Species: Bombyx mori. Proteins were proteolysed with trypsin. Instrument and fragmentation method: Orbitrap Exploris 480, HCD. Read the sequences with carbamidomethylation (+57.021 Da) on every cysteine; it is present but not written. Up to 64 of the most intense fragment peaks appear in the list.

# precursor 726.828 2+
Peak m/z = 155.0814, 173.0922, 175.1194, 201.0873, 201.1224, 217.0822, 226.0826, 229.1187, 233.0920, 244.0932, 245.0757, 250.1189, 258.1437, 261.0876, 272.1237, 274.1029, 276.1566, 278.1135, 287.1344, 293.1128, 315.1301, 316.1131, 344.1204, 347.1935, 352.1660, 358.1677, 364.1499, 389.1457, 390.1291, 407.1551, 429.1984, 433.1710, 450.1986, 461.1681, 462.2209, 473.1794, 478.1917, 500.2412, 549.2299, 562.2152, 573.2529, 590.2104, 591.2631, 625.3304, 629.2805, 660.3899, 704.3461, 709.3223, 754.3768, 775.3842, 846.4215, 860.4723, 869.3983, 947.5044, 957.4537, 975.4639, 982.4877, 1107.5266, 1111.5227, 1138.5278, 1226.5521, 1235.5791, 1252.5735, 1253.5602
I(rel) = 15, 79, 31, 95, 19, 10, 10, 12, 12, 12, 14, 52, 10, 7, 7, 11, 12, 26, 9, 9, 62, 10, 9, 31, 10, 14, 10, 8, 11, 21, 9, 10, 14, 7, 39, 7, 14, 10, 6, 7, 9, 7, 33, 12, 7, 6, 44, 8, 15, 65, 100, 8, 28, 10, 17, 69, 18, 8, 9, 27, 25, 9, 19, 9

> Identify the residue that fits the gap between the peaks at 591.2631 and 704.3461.
A gap of 113.0830 fits leucine or isoleucine (L/I), residue mass 113.0841.

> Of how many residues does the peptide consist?
Length: 13 residues.

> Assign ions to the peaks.
y2+ +EK = 276.1566; y3+ +A = 347.1935; y4+ +D = 462.2209; y5+ +E = 591.2631; y6+ +L = 704.3461; y7+ +A = 775.3842; y8+ +A = 846.4215; y9+ +E = 975.4639; y10+ +Y = 1138.5278; y11+ +N = 1252.5735; b2+ +AE = 201.0873; b3+ +N = 315.1301; b4+ +Y = 478.1917; y2-H2O+ = 258.1437; y5-H2O+ = 573.2529; y9-H2O+ = 957.4537; b4-NH3+ = 461.1681; b5-NH3+ = 590.2104; a2+ = 173.0922; a3+ = 287.1344; a4+ = 450.1986; ED-CO internal = 217.0822; EN-H2O internal = 226.0826; EN internal = 244.0932; ED internal = 245.0757; NY-CO internal = 250.1189; EAA internal = 272.1237; NY internal = 278.1135; YE internal = 293.1128; EDA internal = 316.1131; YEA internal = 364.1499; ENY-H2O internal = 389.1457; ENY internal = 407.1551; ALED internal = 429.1984

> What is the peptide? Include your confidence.
AENYEAALEDAEK
Chance of being right: 0.99
Close rivals: none

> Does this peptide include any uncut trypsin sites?
None.

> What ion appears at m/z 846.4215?
Assignment for m/z 846.4215: y8+, i.e. the last 8 residues (AALEDAEK), charge 1+.

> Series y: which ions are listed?
y2, y3, y4, y5, y6, y7, y8, y9, y10 and y11.

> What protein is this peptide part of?
Stress-induced-phosphoprotein 1 (HOP, Q5CCL7), residues 51 to 63.